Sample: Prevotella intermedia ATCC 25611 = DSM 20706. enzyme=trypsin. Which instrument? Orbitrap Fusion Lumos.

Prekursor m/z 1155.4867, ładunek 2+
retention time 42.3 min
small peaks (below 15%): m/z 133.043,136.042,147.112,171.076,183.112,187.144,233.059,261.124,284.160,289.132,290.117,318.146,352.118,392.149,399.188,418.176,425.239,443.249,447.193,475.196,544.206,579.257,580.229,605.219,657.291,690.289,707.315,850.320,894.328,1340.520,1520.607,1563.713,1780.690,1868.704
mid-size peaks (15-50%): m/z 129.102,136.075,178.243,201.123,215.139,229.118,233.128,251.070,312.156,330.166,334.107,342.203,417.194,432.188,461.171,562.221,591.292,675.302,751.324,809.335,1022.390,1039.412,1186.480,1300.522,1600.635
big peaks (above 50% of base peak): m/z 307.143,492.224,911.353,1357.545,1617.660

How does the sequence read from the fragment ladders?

Precursor: m/z 1155.4867; charge: 2+; neutral mass: 2308.959 Da.

y ions read from the C-terminal end; the starting point is water plus a proton (19.018):
y1 147.112: +128.094 = K
y2 307.143: +160.031 = C(+57.02)
y4 492.224: +185.081 = a gap (could be A + N, or G + Q, in either order)
y5 591.292: +99.068 = V
y6 751.324: +160.032 = C(+57.02)
y7 911.353: +160.029 = C(+57.02)
y8 1039.412: +128.059 = Q
y9 1186.480: +147.068 = F
y10 1300.522: +114.042 = N
y11 1357.545: +57.023 = G
y12 1520.607: +163.062 = Y
y13 1617.660: +97.053 = P
y14 1780.690: +163.030 = M(+31.99)
Step from the last y ion to MH+: 529.28 = unidentified residues

b fragments, read from the N-terminus, starting with one proton (1.007):
b2 229.118: +228.111 = a gap (could be D + L/I, or E + V, or M + P, in either order)
b3 342.203: +113.085 = L/I
b4 443.249: +101.046 = T

Across the two ladders, b 443.249 to the complement of y 1780.690: 87.03 = S

Sequence with mass gaps: <gap 228.111>LTSM[Dioxidation]PYGNFQC[Carbamidomethyl]C[Carbamidomethyl]V<gap 185.081>C[Carbamidomethyl]K. I and L are not distinguished.

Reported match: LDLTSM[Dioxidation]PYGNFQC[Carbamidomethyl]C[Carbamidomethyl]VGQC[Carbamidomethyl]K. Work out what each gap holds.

LD accounts for the 228.111 gap (calc. 228.111).
GQ accounts for the 185.081 gap (calc. 185.080).
The peptide's calculated mass is 2308.958 Da.

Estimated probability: 90%
Fragment ions: 129.10 is y1-H2O | 133.04 is immonium C(cam) | 136.08 is immonium Y | 147.11 is y1 | 187.14 is int. LT-CO | 201.12 is a2 | 215.14 is int. LT | 229.12 is b2 | 233.06 is int. SM[Dioxidation]-H2O | 233.13 is int. PY-CO | 251.07 is int. SM[Dioxidation] | 261.12 is int. PY | 289.13 is y2-H2O | 290.12 is y2-NH3 | 307.14 is y2 | 312.16 is int. DLT-H2O | 318.15 is int. PYG | 330.17 is int. DLT | 334.11 is int. TSM[Dioxidation]-H2O | 342.20 is b3 | 352.12 is int. TSM[Dioxidation] | 417.19 is y3-H2O | 418.18 is y3-NH3 | 425.24 is b4-H2O | 432.19 is int. PYGN | 443.25 is b4 | 475.20 is y4-NH3 | 492.22 is y4 | 579.26 is int. PYGNF | 591.29 is y5 | 675.30 is b6-H2O | 707.32 is int. PYGNFQ | 751.32 is y6 | 809.34 is y13²⁺ | 894.33 is y7-NH3 | 911.35 is y7 | 1022.39 is y8-NH3 | 1039.41 is y8 | 1186.48 is y9 | 1300.52 is y10 | 1340.52 is y11-NH3 | 1357.55 is y11 | 1520.61 is y12 | 1600.64 is y13-NH3 | 1617.66 is y13 | 1780.69 is y14